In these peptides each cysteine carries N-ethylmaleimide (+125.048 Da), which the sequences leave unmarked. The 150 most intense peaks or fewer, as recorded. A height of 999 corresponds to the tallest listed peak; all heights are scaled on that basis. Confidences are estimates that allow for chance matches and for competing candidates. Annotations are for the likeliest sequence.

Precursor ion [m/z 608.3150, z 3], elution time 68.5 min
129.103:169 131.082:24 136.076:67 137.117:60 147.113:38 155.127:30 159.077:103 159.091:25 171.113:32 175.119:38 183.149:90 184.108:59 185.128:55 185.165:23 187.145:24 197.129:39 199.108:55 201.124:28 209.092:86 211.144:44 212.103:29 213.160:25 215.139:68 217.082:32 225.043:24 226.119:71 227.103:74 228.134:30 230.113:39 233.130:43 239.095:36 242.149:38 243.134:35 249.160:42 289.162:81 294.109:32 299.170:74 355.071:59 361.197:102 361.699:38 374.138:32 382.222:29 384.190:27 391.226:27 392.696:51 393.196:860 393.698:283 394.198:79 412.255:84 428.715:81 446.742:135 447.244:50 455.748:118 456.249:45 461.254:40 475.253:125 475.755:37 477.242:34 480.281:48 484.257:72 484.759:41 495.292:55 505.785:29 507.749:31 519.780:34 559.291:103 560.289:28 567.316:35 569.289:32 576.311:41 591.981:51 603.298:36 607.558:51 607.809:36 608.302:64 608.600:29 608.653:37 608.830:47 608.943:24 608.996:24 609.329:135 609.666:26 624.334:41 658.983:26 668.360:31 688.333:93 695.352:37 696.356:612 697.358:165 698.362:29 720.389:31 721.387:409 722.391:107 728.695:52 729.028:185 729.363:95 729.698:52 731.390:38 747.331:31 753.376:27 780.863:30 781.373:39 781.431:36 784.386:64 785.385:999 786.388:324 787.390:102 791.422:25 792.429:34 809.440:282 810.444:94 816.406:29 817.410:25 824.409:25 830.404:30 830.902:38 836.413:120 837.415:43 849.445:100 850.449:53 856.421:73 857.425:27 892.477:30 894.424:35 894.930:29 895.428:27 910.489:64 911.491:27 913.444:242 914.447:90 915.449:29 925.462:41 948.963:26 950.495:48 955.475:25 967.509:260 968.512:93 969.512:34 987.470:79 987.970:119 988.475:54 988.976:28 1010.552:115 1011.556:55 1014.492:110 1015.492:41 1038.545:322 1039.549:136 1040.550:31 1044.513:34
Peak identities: 185.128 is y1+, 242.149 is y2+, 299.170 is y3+, 412.255 is y4+, 559.291 is y5+, 688.333 is y6+, 785.385 is y7+, 393.196 is y7++, 856.421 is y8+, 428.715 is y8++, 913.444 is y9+, 1014.492 is y10+, 507.749 is y10++, 480.281 is b4+, 567.316 is b5+, 696.356 is b6+, 809.440 is b7+, 910.489 is b8+, 455.748 is b8++, 967.509 is b9+, 484.257 is b9++, 1038.545 is b10+, 519.780 is b10++, 495.292 is y5-CH4SO+, 624.334 is y6-CH4SO+, 721.387 is y7-CH4SO+, 361.197 is y7-CH4SO++, 384.190 is y7-H2O++, 792.429 is y8-CH4SO+, 849.445 is y9-CH4SO+, 950.495 is y10-CH4SO+, 249.160 is b2-NH3+, 791.422 is b7-H2O+, 892.477 is b8-H2O+, 446.742 is b8-H2O++, 475.253 is b9-H2O++, 668.360 is a6+, 1010.552 is a10+, 131.082 is internal-TG-CO, 159.077 is internal-TG, 171.113 is internal-LG, 187.145 is internal-IT-CO, 197.129 is internal-IT-H2O, 199.108 is internal-PE-CO, 209.092 is internal-PE-H2O, 212.103 is internal-TGA-H2O, 215.139 is internal-IT, 217.082 is internal-SE, 226.119 is internal-GAP, 227.103 is internal-PE, 228.134 is internal-LGG, 230.113 is internal-TGA, 243.134 is internal-EI, 374.138 is internal-PEM(ox), 361.699 is y7-CH4SO++ isotope, 393.698 is y7++ isotope, 394.198 is y7++ 2nd isotope, 447.244 is b8-H2O++ isotope, 456.249 is b8++ isotope, 475.755 is b9-H2O++ isotope, 484.759 is b9++ isotope, 560.289 is y5+ isotope, 697.358 is b6+ isotope, 698.362 is b6+ 2nd isotope, 722.391 is y7-CH4SO+ isotope, 786.388 is y7+ isotope, 787.390 is y7+ 2nd isotope, 810.444 is b7+ isotope, 850.449 is y9-CH4SO+ isotope, 857.425 is y8+ isotope, 911.491 is b8+ isotope, 914.447 is y9+ isotope, 915.449 is y9+ 2nd isotope, 968.512 is b9+ isotope, 969.512 is b9+ 2nd isotope, 1011.556 is a10+ isotope, 1015.492 is y10+ isotope, 1039.549 is b10+ isotope, 1040.550 is b10+ 2nd isotope
Top hit: VR(+10)DVSEITGAPEM(ox)LGGR(+10) (confident, 99%)
Modified residues: a heavy SILAC label on R2, oxidation on M13 and a heavy SILAC label on R17
Chemical formula: C62[13C]12H127N15[15N]8O27S
Monoisotopic mass: 1821.9158 Da
Mass error: +4.0 ppm
Share of listed intensity explained: 72%
Backbone bonds with an ion: 13 of 16
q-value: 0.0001
Source protein: Bifunctional purine biosynthesis protein ATIC (BEST:GH11240, Q9VC18)
Position in protein: 48-64
Stretches of unproven order: V1-V4

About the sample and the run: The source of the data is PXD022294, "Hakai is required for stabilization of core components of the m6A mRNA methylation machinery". The sample was prepared from Drosophila melanogaster. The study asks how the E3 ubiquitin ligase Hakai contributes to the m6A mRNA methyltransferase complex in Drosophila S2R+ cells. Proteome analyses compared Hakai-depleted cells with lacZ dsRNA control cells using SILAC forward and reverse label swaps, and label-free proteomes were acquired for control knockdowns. Proteins were subjected to digestion with trypsin. Peptides were fragmented with HCD and the spectra were recorded on Q Exactive Plus.